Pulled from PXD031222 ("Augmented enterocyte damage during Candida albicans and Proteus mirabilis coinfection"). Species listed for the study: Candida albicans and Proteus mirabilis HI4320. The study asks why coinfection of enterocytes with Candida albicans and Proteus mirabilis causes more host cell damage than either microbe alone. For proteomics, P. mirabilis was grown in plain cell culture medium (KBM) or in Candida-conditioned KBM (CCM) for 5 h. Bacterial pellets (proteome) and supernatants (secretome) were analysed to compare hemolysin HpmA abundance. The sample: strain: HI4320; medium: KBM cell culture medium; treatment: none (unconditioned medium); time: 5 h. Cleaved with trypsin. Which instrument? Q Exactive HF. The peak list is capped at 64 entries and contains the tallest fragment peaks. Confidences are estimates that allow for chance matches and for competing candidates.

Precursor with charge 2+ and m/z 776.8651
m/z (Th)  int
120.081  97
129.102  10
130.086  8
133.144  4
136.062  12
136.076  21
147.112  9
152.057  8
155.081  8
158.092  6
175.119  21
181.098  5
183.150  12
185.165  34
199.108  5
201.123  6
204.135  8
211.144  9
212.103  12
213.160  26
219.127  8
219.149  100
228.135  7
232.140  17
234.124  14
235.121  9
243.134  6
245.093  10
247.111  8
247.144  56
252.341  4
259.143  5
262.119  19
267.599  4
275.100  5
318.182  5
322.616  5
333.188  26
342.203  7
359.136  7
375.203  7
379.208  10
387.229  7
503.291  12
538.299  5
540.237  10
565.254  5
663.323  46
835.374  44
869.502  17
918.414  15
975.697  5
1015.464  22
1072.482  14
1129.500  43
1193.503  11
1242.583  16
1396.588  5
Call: FVIGGPM(ox)GDC(cam)GLTGR
Conf.: secure, 99%
Mods: oxidation on M7 and carbamidomethylation on C10; Bond coverage: 9 of 14; Protein's organism: Proteus mirabilis; Precursor neutral mass: 1551.716 Da; Order not shown by the fragments: F1-V2, P6-M7, G8-D9, G11-L12
Labelled peaks: 219.149: a2, 120.081: F immonium, 247.144: b2, 663.323: y6, 835.374: y8, 1129.500: y12-CH4SO, 185.165: internal VI-CO, 213.160: internal VI, 333.188: y3, 1015.464: y10-CH4SO, 175.119: y1, 232.140: y2, 1242.583: y13-CH4SO, 918.414: y9-CH4SO, 1072.482: y11-CH4SO, 212.103: internal GGP, 503.291: y5, 1193.503: y12, 540.237: y10^2+, 245.093: internal PM(ox), 155.081: internal GP, 228.135: internal IGG, 359.136: internal GGPM(ox), 158.092: y1-NH3